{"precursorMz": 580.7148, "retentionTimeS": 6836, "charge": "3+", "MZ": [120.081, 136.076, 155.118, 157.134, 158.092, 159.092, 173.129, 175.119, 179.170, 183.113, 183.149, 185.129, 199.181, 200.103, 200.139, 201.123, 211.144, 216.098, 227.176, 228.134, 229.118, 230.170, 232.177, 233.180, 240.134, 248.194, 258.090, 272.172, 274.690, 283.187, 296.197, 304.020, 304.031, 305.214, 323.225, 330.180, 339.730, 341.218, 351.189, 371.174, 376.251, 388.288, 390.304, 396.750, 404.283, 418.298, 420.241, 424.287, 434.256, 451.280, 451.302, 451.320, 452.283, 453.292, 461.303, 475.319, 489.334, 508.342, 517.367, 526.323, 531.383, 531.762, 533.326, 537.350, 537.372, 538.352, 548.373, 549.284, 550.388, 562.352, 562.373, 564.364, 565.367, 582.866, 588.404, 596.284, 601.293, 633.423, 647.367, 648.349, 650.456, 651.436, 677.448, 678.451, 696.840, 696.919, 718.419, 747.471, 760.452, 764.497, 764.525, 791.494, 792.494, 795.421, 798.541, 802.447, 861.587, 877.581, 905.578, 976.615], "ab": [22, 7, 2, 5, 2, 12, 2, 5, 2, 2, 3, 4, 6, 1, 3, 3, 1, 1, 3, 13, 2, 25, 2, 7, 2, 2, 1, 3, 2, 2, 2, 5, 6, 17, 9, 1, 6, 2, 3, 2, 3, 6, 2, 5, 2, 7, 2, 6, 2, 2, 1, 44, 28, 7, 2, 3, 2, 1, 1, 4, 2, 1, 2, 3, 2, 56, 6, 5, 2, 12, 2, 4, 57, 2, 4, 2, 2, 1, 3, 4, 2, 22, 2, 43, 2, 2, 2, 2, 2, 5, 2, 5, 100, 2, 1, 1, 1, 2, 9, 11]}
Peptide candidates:
1. (tmtpro)-FLLNLAIISK(tmtpro) | very high
Chemical formula: C71[13C]14H144N14[15N]4O19 | Explained intensity: 66% | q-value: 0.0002 | Protein's organism: Rattus norvegicus | Residues whose order the peaks leave open: none
Assigned peaks:
792.494 → b4
565.367 → b2
538.352 → y2
451.320 → y1
678.451 → b3
452.283 → b1
651.436 → y3
120.081 → Imm-F
305.214 → cleaved tag
228.134 → int. LN
976.615 → b6
905.578 → b5
199.181 → int. LL-28
424.287 → a1
764.497 → a4
157.134 → int. LA-28
185.129 → int. LA
201.123 → int. IS
200.139 → int. LN-28
227.176 → int. LL
650.456 → a3
183.113 → int. IS-18
764.525 → y4
537.372 → a2
877.581 → a5
341.218 → int. LLN
173.129 → int. IS-28
633.423 → y3-18

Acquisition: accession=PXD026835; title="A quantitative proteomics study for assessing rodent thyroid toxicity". Biological source: Rattus norvegicus. Sample conditions: strain: Wistar (RjHan:WI), male; material: liver; fraction: 1. The protease used was trypsin. Precursors were fragmented using HCD; instrument: Q Exactive HF.